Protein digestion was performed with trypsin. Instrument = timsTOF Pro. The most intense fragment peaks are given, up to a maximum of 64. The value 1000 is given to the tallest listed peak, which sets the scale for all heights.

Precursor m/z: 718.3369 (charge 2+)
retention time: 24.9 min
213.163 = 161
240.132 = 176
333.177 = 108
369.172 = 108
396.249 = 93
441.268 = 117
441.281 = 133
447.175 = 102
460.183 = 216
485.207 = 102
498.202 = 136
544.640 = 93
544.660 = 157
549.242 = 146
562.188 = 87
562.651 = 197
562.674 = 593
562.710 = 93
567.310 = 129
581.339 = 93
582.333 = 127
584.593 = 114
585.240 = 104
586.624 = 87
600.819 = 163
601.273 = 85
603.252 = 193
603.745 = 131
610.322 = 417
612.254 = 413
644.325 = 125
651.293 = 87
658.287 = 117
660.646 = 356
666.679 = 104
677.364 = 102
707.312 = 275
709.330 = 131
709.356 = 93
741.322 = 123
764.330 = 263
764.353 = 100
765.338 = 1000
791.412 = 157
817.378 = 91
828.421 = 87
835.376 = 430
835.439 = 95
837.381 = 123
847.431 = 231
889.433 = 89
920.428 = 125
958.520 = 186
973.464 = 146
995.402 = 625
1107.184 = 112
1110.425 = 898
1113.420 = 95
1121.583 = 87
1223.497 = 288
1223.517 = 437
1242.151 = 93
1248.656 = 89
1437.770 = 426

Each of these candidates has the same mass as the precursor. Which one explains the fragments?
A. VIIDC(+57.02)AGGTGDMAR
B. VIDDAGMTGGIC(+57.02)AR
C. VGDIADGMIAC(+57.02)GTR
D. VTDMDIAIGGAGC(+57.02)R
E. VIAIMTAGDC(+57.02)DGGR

A, that is, VIIDC(+57.02)AGGTGDMAR. Match counts for b and y ions: 11 for A, 3 for B, 0 for C, 1 for D and 3 for E.

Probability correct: 0.99
Ions assigned: 213.163 b(2) | 441.268 b(4) | 460.183 int IDC(+57.02)A | 498.202 y(10)^2 | 549.242 y(5) | 603.252 y(12)-18^2 | 603.745 y(12)-17^2 | 612.254 y(12)^2 | 707.312 y(7) | 709.330 precursor-18^2 | 764.330 y(8) | 835.376 y(9) | 995.402 y(10) | 1110.425 y(11) | 1223.517 y(12)